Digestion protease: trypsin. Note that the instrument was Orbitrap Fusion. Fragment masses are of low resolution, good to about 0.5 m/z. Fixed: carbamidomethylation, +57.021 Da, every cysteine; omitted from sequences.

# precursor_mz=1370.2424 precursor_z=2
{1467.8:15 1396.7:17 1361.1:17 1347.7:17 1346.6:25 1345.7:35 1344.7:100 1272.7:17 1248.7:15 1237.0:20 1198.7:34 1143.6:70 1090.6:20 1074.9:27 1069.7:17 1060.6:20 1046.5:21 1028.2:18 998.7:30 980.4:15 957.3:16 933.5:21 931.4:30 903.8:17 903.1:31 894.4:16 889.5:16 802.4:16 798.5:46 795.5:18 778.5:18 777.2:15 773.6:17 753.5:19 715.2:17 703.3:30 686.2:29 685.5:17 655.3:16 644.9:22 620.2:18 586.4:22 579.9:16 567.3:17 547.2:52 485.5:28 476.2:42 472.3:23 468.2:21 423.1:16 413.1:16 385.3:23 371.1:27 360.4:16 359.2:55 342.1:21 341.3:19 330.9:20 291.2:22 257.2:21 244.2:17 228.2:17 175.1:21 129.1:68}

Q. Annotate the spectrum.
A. 291.2 [y3 +GSK]; 476.2 [y5 +NA]; 547.2 [y6 +A]; 703.3 [y8 +GV]; 802.4 [y9 +V]; 931.4 [y10 +E]; 1046.5 [y11 +D]; 1143.6 [y12 +P]; 1272.7 [y13 +E]; 1028.2 [y21^2+]; 257.2 [b2 +KK]; 586.4 [b5 +EVT]; 685.5 [b6 +V]; 798.5 [b7 +L]; 998.7 [b9 +SL]; 1069.7 [b10 +A]; 1198.7 [b11 +E]; 1467.8 [b14 +IGV]; 129.1 [y1-H2O]; 468.2 [b4-NH3]; 1361.1 [parent-H2O^2+]

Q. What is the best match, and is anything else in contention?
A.
#1 KKEVTVLSLAEIGVEPDEVGVANAGSK: 0.99

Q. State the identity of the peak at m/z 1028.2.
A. m/z 1028.2 is due to y21^2+, that is, the last 21 residues (LSLAEIGVEPDEVGVANAGSK), charge 2+.

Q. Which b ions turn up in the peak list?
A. b2, b5, b6, b7, b9, b10, b11 and b14.

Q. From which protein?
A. Electron transfer flavoprotein subunit beta (etfB, I7G6A9), residues 201 to 227.

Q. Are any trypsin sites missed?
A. The peptide has 2, after K1 and K2.